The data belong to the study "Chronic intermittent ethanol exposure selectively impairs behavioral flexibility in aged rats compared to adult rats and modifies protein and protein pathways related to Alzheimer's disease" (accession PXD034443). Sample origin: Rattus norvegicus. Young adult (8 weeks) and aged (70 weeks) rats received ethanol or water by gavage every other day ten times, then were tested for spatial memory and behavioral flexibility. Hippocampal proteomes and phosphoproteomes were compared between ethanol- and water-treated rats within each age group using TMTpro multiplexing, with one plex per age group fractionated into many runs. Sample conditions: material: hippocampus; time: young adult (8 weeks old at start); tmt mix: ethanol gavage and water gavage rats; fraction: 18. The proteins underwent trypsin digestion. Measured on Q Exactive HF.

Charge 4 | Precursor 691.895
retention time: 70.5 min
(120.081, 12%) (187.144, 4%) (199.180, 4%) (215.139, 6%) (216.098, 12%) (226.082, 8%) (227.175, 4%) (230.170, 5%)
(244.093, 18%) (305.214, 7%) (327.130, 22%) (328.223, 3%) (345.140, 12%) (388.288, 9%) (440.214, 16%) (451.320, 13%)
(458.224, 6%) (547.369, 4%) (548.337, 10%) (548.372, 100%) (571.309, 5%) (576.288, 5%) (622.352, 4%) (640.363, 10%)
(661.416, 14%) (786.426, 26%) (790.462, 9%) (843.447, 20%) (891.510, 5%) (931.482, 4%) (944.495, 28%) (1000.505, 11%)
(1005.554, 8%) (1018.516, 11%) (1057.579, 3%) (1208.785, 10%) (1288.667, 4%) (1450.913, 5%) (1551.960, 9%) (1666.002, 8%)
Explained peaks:
451.320	y1
548.372	y2
1208.785	y5
1450.913	y7
1551.960	y8
1666.002	y9
244.093	b2
345.140	b3
458.224	b4
571.309	b5
226.082	b2-H2O
327.130	b3-H2O
440.214	b4-H2O
216.098	a2
187.144	int(TI-CO)
199.180	int(II-CO)
215.139	int(TI)
227.175	int(II)
328.223	int(TII)
548.337	int(K(+304.21)D)
661.416	int(LK(+304.21)D)
790.462	int(ELK(+304.21)D)
305.214	tag ion
Sequences that fit:
1. NETIILANTENTELK(+304.21)DLPK(+304.21) (prob. 99%)
PTMs: a TMTpro tag on K15 and a TMTpro tag on K19 | Calculated monoisotopic mass: 2763.5515 Da | Intensity explained: 65% | Cleavages seen: 10 of 18 | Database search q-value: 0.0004 | From protein: Twinfilin-1 (Twf1, Q5RJR2) | Residues: 209-227 | Protein's organism: Rattus norvegicus